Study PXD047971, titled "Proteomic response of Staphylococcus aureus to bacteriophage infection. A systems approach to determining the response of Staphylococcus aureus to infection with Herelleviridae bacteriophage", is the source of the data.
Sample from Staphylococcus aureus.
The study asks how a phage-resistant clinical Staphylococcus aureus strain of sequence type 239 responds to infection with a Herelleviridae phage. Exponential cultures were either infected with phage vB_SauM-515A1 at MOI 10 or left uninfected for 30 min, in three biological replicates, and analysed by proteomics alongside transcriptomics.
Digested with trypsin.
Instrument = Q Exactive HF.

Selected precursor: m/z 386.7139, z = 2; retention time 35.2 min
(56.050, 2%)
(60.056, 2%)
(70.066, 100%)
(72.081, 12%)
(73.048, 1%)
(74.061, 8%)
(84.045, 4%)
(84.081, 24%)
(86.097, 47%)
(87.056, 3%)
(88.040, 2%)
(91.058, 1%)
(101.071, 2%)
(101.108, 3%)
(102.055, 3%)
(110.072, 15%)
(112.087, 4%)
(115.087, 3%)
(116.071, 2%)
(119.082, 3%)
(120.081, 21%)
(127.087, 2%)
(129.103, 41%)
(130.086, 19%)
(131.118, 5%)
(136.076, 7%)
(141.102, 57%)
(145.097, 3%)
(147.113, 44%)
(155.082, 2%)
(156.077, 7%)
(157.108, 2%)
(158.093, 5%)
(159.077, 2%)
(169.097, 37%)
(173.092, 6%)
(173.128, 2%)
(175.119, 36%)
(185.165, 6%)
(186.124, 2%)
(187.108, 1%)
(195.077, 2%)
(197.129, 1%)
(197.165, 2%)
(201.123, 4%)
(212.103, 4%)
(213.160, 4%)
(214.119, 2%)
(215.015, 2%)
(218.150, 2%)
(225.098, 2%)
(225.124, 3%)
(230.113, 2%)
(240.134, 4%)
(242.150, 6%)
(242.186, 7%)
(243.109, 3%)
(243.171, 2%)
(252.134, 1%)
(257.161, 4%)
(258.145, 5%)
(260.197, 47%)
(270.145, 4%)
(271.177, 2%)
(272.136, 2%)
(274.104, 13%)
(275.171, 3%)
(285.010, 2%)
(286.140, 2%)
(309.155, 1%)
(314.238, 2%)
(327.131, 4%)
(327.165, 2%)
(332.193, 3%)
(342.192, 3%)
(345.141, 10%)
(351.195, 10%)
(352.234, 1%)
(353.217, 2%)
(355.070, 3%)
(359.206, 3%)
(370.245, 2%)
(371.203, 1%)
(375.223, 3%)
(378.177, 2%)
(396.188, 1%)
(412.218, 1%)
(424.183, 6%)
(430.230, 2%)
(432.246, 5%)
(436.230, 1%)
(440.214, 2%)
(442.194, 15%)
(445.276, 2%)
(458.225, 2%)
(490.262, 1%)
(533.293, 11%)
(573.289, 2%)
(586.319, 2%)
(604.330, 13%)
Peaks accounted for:
- y(1), 147.113
- y(2), 260.197
- y(3), 375.223
- y(4), 432.246
- y(5), 533.293
- y(6), 604.330
- y(7)^2, 351.195
- b(2), 169.097
- b(3), 240.134
- y(1)-H2O, 129.103
- y(1)-NH3, 130.086
- y(2)-H2O, 242.186
- y(2)-NH3, 243.171
- y(5)-H2O^2, 258.145
- y(6)-H2O, 586.319
- y(7)-H2O^2, 342.192
- a(2), 141.102
- internal AT-CO, 145.097
- internal AT-H2O, 155.082
- internal TG, 159.077
- internal AT, 173.092
- internal ATG-H2O, 212.103
- internal ATG, 230.113
- internal PAT-H2O, 252.134
- internal PAT, 270.145
- internal TGD, 274.104
- internal GDL, 286.140
- internal PATG, 327.165
- internal ATGD, 345.141
- internal PATGD, 442.194
- imm(P), 70.066
- imm(T), 74.061
- imm(K-NH3), 84.081
- imm(L/I), 86.097
- imm(D), 88.040
- imm(K), 101.108
Putative IDs:
1. APATGDLK | 99%
Modified residues: none
Chemical formula: C33H57N9O12
Calculated monoisotopic mass: 771.4127 Da
Bonds covered: 7 of 7
Measured neutral mass: 771.413 Da
Peptide ends: one end was not made by the enzyme
Stretches of unproven order: none